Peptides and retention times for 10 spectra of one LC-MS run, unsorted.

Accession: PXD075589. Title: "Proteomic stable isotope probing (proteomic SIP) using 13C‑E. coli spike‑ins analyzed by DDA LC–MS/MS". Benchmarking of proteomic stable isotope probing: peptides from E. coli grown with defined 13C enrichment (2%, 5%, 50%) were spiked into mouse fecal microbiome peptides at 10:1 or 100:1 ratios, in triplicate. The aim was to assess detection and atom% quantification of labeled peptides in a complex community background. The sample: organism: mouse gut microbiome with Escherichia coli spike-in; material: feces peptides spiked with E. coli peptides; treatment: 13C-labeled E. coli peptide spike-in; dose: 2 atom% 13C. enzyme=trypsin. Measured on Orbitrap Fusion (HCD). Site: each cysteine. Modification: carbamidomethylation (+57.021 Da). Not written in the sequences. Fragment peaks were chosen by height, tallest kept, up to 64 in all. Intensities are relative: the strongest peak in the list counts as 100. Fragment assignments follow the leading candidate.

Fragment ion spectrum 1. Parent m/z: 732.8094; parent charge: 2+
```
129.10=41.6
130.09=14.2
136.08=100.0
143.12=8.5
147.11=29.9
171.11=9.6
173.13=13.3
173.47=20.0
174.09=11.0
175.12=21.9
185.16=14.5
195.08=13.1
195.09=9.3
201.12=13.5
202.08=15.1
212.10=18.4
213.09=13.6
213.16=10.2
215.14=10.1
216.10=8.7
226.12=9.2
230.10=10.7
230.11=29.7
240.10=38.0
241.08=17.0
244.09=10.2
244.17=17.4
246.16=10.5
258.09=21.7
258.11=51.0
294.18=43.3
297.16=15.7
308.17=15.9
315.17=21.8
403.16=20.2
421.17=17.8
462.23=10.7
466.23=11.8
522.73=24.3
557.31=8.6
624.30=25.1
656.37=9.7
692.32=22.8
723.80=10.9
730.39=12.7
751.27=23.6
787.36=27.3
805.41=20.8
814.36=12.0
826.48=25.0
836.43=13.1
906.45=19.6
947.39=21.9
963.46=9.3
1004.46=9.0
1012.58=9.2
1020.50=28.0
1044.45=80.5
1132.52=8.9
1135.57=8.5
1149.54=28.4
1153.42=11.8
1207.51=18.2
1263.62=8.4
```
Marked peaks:
m/z 147.11: y1 +K
m/z 294.18: y2 +F
m/z 466.23: y4 +GD
m/z 624.30: y6 +GT
m/z 787.36: y7 +Y
m/z 947.39: y8 +C
m/z 1044.45: y9 +P
m/z 522.73: y9^2+
m/z 1207.51: y10 +Y
m/z 258.11: b2 +QE
m/z 421.17: b3 +Y
m/z 129.10: y1-18
m/z 130.09: y1-17
m/z 240.10: b2-18
m/z 241.08: b2-17
m/z 403.16: b3-18
m/z 1153.42: b10-18
m/z 230.11: a2
m/z 723.80: precursor-18^2+
m/z 216.10: int GTG
m/z 230.10: int PC-28
m/z 258.09: int PC
m/z 136.08: imm(Y)
Rank 1: QEYPCYGTGDFK
Chance of being right: 0.99
Probable second peptide in the scan: NSLENTLTESEAR (2+, m/z 732.35): y1 175.12, b2 202.08, y2 246.16, b3 315.17, y4 462.23, y6 692.32, y7 805.41, y8 906.45, y9 1020.50, y10 1149.54
Recorded at 32.0 min

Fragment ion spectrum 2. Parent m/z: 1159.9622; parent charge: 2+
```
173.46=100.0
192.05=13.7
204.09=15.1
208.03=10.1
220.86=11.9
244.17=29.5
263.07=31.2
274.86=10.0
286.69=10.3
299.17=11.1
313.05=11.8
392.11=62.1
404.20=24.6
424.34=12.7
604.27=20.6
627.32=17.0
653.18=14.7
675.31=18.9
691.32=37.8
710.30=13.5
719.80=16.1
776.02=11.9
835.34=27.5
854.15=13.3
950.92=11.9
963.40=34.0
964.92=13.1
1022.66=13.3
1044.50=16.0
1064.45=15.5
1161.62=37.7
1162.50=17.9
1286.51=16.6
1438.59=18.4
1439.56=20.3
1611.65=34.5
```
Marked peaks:
m/z 244.17: y2 +PK
m/z 404.20: y3 +C
m/z 604.27: y5 +AE
m/z 675.31: y6 +A
m/z 835.34: y7 +C
m/z 963.40: y9 +GA
m/z 1064.45: y10 +T
m/z 1439.56: y13 +CTN
m/z 263.07: b2 +M[Oxidation]D
m/z 392.11: b3 +E
Rank 1: M[Oxidation]DELGFGNCTNTGACAAECPK
Chance of being right: 0.99
Recorded at 35.5 min

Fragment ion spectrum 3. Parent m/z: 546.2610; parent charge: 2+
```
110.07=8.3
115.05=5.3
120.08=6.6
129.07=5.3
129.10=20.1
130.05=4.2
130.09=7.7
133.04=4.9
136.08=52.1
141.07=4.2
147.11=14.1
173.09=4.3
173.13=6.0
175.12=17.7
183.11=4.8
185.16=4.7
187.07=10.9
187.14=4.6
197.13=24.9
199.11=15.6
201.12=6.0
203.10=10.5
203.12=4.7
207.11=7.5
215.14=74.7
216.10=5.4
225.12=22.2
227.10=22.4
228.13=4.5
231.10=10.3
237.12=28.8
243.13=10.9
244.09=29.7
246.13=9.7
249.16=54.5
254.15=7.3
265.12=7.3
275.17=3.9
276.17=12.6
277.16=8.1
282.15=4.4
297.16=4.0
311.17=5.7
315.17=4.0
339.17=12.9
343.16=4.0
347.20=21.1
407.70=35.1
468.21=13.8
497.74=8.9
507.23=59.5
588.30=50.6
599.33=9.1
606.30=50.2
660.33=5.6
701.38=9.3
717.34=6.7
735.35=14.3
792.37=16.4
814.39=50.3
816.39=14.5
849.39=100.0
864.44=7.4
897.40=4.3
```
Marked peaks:
m/z 175.12: y1 +R
m/z 276.17: y2 +T
m/z 347.20: y3 +A
m/z 507.23: y4 +C
m/z 606.30: y5 +V
m/z 735.35: y6 +E
m/z 792.37: y7 +G
m/z 849.39: y8 +G
m/z 243.13: b2 +EL
m/z 588.30: y5-18
m/z 717.34: y6-18
m/z 225.12: b2-18
m/z 282.15: b3-18
m/z 339.17: b4-18
m/z 468.21: b5-18
m/z 215.14: a2
m/z 115.05: int GG
m/z 173.09: int AT
m/z 187.07: int GE
m/z 228.13: int LGG
m/z 244.09: int GGE
m/z 343.16: int GGEV
m/z 133.04: imm(C(cam))
Rank 1: ELGGEVCATR
Chance of being right: 0.99
Recorded at 14.3 min

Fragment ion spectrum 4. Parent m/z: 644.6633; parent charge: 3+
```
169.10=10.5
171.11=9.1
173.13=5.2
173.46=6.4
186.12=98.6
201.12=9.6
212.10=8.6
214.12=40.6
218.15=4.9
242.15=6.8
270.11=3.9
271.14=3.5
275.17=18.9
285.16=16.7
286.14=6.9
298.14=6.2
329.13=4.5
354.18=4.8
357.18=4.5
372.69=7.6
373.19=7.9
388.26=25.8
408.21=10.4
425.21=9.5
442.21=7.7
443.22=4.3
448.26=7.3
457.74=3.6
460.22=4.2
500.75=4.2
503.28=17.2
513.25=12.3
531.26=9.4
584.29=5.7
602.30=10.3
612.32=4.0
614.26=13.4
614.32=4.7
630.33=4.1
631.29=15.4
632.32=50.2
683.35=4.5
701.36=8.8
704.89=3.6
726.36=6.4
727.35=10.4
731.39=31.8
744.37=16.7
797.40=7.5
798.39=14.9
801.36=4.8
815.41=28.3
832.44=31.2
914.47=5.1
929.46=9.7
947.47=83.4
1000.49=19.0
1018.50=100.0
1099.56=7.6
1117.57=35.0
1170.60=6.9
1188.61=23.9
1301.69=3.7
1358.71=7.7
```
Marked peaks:
m/z 218.15: y2 +AK
m/z 275.17: y3 +G
m/z 388.26: y4 +L
m/z 503.28: y5 +D
m/z 632.32: y6 +E
m/z 731.39: y7 +V
m/z 832.44: y8 +T
m/z 947.47: y9 +D
m/z 1018.50: y10 +A
m/z 1117.57: y11 +V
m/z 1188.61: y12 +A
m/z 1301.69: y13 +L
m/z 1358.71: y14 +G
m/z 214.12: b2 +NV
m/z 285.16: b3 +A
m/z 443.22: b5 +SA
m/z 631.29: b7 +MG
m/z 744.37: b8 +L
m/z 815.41: b9 +A
m/z 914.47: b10 +V
m/z 201.12: y2-17
m/z 614.32: y6-18
m/z 408.21: y8-17^2+
m/z 929.46: y9-18
m/z 1000.49: y10-18
m/z 500.75: y10-18^2+
m/z 1099.56: y11-18
m/z 1170.60: y12-18
m/z 354.18: b4-18
m/z 425.21: b5-18
m/z 614.26: b7-17
m/z 726.36: b8-18
m/z 727.35: b8-17
m/z 797.40: b9-18
m/z 798.39: b9-17
m/z 186.12: a2
m/z 171.11: int VA
m/z 242.15: int GLA
m/z 286.14: int VAD
m/z 357.18: int AVAD
m/z 373.19: int AMGL
Rank 1: NVASAMGLAVADTVEDLGAK
Chance of being right: 0.99
Recorded at 76.7 min

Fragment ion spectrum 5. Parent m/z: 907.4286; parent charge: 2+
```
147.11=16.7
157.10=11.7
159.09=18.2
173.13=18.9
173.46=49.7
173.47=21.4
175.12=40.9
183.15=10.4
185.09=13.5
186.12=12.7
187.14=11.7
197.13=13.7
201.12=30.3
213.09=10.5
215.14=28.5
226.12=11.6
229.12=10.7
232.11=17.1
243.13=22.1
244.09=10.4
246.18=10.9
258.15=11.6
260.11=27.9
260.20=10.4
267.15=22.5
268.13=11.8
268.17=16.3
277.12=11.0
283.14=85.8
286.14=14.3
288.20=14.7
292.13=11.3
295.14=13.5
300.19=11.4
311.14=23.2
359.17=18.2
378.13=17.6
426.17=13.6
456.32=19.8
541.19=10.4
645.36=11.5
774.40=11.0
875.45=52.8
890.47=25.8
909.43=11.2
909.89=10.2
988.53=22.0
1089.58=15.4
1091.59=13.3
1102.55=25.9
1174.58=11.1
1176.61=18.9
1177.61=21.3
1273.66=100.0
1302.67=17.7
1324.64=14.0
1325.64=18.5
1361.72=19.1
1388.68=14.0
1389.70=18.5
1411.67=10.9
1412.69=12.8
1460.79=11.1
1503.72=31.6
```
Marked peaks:
m/z 175.12: y1 +R
m/z 288.20: y2 +L
m/z 645.36: y5 +EEV
m/z 774.40: y6 +E
m/z 875.45: y7 +T
m/z 988.53: y8 +I
m/z 1089.58: y9 +T
m/z 1176.61: y10 +S
m/z 1273.66: y11 +P
m/z 1388.68: y12 +D
m/z 1503.72: y13 +D
m/z 311.14: b2 +YF
m/z 426.17: b3 +D
m/z 541.19: b4 +D
m/z 283.14: a2
m/z 268.13: int PST-18
m/z 286.14: int PST
m/z 378.13: int FDD
m/z 1177.61: y10 isotope
Rank 1: YFDDPSTITEEEVLR
Chance of being right: 0.99
Recorded at 59.2 min

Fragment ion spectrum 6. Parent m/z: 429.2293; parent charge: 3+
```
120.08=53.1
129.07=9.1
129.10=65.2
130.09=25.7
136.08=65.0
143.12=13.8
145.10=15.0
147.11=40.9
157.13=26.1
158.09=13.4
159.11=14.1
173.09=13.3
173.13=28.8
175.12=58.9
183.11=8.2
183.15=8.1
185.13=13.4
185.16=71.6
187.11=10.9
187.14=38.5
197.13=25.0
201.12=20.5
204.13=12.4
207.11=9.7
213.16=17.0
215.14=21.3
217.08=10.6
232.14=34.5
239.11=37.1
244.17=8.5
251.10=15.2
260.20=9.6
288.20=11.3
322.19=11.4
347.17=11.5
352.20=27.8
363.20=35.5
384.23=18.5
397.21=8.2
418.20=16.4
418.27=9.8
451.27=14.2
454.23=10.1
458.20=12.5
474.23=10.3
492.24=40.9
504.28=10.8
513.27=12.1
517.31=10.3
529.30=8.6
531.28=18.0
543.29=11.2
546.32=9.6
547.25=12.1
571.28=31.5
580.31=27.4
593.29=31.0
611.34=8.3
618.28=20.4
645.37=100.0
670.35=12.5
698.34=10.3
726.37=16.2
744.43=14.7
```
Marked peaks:
m/z 175.12: y1 +R
m/z 363.20: y3 +ST
m/z 492.24: y4 +E
m/z 593.29: y5 +T
m/z 239.11: b2 +TH
m/z 352.20: b3 +I
m/z 451.27: b4 +V
m/z 580.31: b5 +E
m/z 158.09: y1-17
m/z 474.23: y4-18
Rank 1: THIVELTESTR
Chance of being right: 0.99
Recorded at 16.8 min

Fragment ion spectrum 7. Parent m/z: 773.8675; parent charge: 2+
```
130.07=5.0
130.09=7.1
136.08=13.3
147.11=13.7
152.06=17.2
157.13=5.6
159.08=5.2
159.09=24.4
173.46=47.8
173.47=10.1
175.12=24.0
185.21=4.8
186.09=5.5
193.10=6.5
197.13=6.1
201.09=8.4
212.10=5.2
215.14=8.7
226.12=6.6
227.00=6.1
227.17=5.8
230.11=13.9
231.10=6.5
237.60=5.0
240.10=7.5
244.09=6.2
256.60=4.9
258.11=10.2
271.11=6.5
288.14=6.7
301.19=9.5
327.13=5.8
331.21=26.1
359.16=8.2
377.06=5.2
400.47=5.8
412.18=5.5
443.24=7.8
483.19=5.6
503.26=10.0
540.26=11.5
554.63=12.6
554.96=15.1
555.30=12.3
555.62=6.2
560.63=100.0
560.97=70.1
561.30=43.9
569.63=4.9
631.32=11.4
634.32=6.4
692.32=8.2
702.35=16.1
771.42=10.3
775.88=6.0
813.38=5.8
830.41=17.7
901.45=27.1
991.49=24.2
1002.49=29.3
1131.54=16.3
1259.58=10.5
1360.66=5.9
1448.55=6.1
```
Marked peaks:
m/z 175.12: y1 +R
m/z 331.21: y3 +GV
m/z 503.26: y5 +GD
m/z 631.32: y6 +Q
m/z 702.35: y7 +A
m/z 830.41: y8 +Q
m/z 901.45: y9 +A
m/z 1002.49: y10 +T
m/z 1131.54: y11 +E
m/z 1259.58: y12 +Q
m/z 1360.66: y13 +T
m/z 288.14: b2 +WT
m/z 813.38: y8-17
m/z 359.16: int TQE
m/z 159.09: imm(W)
Rank 1: WTQETAQAQGDGVR
Chance of being right: 0.99
Recorded at 15.5 min

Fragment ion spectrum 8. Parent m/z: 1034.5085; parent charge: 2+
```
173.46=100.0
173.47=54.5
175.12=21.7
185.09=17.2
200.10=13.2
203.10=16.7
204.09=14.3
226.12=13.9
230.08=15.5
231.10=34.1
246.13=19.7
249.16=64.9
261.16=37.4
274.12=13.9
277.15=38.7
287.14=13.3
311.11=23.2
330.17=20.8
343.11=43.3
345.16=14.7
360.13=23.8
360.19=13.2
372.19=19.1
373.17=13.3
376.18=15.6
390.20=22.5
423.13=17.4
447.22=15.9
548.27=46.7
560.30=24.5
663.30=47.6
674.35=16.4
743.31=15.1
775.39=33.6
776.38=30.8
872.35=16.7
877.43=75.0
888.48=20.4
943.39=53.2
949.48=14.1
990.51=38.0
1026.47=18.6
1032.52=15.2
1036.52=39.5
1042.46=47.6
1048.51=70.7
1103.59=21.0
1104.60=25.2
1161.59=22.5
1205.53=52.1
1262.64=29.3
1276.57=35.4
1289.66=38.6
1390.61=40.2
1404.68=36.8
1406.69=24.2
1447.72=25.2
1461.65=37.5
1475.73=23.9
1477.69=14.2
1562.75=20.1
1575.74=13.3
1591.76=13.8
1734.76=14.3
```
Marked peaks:
m/z 261.16: y2 +NK
m/z 376.18: y3 +D
m/z 447.22: y4 +A
m/z 548.27: y5 +T
m/z 663.30: y6 +D
m/z 776.38: y7 +I
m/z 877.43: y8 +T
m/z 990.51: y9 +I
m/z 1103.59: y10 +L
m/z 1289.66: y12 +GE
m/z 1404.68: y13 +D
m/z 1475.73: y14 +A
m/z 277.15: b2 +LY
m/z 360.19: b3-18
m/z 249.16: a2
m/z 287.14: int TNA
m/z 330.17: int TID
m/z 1104.60: y10 isotope
Rank 1: LYTTNADGELITIDTADNK
Chance of being right: 0.99
Recorded at 49.4 min

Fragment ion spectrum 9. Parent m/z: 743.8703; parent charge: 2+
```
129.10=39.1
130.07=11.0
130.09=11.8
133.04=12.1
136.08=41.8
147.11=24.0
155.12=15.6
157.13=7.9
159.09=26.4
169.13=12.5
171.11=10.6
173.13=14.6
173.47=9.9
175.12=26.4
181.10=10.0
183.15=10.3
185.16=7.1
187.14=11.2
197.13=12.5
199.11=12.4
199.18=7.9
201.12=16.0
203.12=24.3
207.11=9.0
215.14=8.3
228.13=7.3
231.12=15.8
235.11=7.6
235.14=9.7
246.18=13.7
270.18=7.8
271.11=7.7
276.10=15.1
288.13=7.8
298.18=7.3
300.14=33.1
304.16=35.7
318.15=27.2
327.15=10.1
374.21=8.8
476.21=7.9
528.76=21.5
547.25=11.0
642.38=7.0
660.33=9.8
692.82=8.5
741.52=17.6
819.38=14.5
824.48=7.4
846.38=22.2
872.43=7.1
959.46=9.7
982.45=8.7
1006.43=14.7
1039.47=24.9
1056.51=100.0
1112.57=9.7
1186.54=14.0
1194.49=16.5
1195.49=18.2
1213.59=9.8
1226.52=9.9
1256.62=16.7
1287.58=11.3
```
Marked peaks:
m/z 175.12: y1 +R
m/z 374.21: y3 +QA
m/z 959.46: y8
m/z 1056.51: y9 +P
m/z 528.76: y9^2+
m/z 1256.62: y11 +SL
m/z 231.12: b2 +VM
m/z 318.15: b3 +S
m/z 1039.47: y9-17
m/z 300.14: b3-18
m/z 203.12: a2
m/z 298.18: int SLP
Rank 1: VMSLPLNENDQAR
Chance of being right: 0.99
Recorded at 36.1 min

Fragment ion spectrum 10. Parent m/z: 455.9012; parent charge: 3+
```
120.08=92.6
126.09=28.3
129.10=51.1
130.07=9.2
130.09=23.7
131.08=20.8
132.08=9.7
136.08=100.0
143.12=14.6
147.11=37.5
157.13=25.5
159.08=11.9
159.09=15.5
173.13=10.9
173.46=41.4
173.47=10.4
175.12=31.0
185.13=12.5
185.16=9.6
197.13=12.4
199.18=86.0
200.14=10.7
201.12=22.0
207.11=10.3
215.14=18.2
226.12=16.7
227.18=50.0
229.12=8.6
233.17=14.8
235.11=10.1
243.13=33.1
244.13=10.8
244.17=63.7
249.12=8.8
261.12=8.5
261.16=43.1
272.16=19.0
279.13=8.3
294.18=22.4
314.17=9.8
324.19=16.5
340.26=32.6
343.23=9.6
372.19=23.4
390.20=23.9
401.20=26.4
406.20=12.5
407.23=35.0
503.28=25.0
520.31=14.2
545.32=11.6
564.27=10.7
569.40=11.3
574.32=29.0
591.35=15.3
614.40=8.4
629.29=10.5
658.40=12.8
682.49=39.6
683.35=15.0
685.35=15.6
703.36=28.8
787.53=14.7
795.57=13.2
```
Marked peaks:
m/z 147.11: y1 +K
m/z 261.16: y2 +N
m/z 131.08: y2^2+
m/z 390.20: y3 +E
m/z 503.28: y4 +L
m/z 574.32: y5 +A
m/z 703.36: y6 +E
m/z 159.08: b2 +SA
m/z 272.16: b3 +L
m/z 401.20: b4 +E
m/z 564.27: b5 +Y
m/z 129.10: y1-18
m/z 130.09: y1-17
m/z 244.13: y2-17
m/z 372.19: y3-18
m/z 685.35: y6-18
m/z 244.17: a3
m/z 683.35: precursor^2+
m/z 314.17: int ALE
m/z 406.20: int LEY
m/z 136.08: imm(Y)
Rank 1: SALEYVEALENK
Chance of being right: 0.99
Recorded at 58.4 min